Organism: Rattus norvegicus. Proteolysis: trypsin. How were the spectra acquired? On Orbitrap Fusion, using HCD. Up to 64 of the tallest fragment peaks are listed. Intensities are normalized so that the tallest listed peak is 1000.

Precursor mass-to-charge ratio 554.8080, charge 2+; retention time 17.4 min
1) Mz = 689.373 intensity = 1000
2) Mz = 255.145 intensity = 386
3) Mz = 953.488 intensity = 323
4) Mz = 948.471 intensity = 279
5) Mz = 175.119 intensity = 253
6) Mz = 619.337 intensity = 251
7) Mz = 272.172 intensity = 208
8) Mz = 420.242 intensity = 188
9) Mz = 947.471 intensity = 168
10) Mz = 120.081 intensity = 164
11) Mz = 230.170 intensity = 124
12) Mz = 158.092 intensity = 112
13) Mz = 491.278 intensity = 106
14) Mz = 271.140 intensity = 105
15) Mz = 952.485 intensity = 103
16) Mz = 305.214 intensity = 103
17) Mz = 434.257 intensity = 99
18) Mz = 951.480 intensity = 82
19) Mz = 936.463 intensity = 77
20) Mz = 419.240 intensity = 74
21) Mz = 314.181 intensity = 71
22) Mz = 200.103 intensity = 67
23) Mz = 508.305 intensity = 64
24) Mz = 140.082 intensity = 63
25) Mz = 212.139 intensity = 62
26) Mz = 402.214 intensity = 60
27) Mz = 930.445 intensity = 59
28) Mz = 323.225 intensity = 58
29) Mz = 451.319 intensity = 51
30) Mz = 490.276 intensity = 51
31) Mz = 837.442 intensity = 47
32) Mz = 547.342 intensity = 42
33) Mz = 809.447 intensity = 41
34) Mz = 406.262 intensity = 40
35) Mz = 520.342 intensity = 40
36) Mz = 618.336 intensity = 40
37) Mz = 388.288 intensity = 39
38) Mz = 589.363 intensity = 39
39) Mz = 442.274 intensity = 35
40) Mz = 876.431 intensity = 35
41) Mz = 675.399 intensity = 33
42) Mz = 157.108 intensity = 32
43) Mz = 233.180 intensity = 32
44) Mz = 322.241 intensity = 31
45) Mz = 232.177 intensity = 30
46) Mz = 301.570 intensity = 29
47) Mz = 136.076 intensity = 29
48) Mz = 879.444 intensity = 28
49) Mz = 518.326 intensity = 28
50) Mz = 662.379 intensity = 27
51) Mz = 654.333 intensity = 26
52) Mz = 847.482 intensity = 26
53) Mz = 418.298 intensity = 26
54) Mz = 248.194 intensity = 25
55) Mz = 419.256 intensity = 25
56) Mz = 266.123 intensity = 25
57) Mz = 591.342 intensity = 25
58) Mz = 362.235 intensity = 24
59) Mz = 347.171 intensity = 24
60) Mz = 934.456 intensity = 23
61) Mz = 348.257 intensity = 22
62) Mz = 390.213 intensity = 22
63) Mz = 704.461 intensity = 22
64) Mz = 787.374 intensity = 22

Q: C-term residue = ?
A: R, arginine.

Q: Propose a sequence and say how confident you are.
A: [TMTpro]-DAQAFPR
Match confidence: high

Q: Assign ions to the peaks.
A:
m/z 175.119: y1
m/z 272.172: y2
m/z 419.240: y3
m/z 490.276: y4
m/z 618.336: y5
m/z 689.373: y6
m/z 420.242: b1
m/z 491.278: b2
m/z 619.337: b3
m/z 837.442: b5
m/z 157.108: y1-H2O
m/z 158.092: y1-NH3
m/z 255.145: y2-NH3
m/z 402.214: y3-NH3
m/z 591.342: a3
m/z 809.447: a5
m/z 200.103: int AQ
m/z 271.140: int AQA
m/z 347.171: int QAF
m/z 120.081: F immonium
m/z 305.214: whole tag

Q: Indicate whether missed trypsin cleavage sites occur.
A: It has none.

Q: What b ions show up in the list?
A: b1, b2, b3 and b5.